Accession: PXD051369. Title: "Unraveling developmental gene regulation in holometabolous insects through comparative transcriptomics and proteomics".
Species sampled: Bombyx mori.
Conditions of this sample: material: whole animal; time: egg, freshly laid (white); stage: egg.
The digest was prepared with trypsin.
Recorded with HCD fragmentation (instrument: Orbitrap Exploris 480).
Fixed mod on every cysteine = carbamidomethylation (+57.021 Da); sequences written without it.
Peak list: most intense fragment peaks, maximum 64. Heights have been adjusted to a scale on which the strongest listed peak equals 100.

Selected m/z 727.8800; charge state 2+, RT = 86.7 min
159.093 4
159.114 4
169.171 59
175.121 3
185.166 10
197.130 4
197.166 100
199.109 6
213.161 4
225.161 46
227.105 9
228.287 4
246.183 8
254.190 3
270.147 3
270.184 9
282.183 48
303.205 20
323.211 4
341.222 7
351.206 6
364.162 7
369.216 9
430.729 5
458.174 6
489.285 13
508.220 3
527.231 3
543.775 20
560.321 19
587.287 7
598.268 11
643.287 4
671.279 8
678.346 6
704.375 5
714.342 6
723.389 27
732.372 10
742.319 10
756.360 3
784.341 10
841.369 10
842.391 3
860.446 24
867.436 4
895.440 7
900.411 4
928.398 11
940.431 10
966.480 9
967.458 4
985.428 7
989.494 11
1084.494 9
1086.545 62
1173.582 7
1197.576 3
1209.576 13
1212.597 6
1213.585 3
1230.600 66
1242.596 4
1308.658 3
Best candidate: no confident match
Observed mass: 1453.745 Da